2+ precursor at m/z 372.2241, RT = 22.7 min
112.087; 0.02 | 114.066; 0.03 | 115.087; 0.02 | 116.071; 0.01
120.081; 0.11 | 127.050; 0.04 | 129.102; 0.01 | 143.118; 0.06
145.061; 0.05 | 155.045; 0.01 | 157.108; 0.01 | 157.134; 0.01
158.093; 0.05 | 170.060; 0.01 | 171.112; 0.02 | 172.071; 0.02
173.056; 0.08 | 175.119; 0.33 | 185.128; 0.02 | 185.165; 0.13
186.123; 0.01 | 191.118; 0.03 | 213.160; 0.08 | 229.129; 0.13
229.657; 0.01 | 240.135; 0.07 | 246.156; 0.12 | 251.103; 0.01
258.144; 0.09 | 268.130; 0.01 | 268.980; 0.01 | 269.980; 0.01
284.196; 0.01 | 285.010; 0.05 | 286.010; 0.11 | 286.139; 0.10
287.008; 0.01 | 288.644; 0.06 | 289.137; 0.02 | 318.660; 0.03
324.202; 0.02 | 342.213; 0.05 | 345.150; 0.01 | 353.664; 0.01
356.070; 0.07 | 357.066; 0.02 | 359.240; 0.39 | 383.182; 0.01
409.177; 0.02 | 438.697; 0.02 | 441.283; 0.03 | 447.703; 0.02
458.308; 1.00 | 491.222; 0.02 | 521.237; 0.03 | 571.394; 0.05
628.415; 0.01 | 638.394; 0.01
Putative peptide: DGIVLAR
Confidence: 99%
Next best: -
Chemical formula: C32H58N10O10
Matched intensity: 76%
Cleavages seen: 6 of 6
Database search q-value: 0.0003
Measured neutral mass: 742.434 Da
Interpreted peaks: 458.31 y(4)+, 359.24 y(3)+, 175.12 y(1)+, 185.17 internal-IV-CO, 229.13 y(2)-NH3+, 246.16 y(2)+, 286.14 b(3)+, 258.14 a(3)+, 213.16 internal-IV, 173.06 b(2)+, 143.12 internal-GI-CO, 145.06 a(2)+, 342.21 y(3)-NH3+, 571.39 y(5)+, 158.09 y(1)-NH3+, 441.28 y(4)-NH3+, 112.09 Imm-R-NH3, 185.13 internal-LA, 171.11 internal-GI, 155.05 b(2)-H2O+, 284.20 internal-VLA, 628.42 y(6)+, 268.13 b(3)-H2O+, 229.66 y(4)++, 157.11 y(1)-H2O+, 157.13 internal-LA-CO

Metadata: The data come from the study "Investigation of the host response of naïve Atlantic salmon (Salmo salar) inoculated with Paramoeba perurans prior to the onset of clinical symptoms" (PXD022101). The sample was prepared from Salmo salar. Sample details: material: blood serum. enzyme=trypsin. Peptides were fragmented with HCD and the spectra were recorded on Q Exactive.